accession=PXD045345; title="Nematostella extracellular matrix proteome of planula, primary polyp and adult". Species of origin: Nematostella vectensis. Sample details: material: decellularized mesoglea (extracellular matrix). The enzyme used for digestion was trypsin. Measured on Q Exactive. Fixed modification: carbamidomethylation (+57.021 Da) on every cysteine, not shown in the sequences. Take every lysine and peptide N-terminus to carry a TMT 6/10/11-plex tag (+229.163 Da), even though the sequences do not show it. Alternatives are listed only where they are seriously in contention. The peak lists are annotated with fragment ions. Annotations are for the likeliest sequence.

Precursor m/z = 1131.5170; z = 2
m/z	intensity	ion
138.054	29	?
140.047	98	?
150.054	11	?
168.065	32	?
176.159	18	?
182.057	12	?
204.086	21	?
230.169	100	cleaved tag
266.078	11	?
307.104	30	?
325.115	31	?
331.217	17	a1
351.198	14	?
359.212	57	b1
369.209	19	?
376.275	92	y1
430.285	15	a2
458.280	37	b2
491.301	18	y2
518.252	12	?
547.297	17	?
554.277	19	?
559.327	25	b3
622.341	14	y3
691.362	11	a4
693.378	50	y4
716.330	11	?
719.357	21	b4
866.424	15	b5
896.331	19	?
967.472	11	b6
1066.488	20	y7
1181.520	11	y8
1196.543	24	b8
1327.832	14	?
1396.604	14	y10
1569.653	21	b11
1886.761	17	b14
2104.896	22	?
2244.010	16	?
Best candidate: EVTCFTNDEEDAMDK (99%)
Modified residues: only the fixed ones
Formula: C88[13C]8H150N20[15N]2O36S2
Intensity explained: 56%
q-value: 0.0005
Precursor neutral mass: 2261.019 Da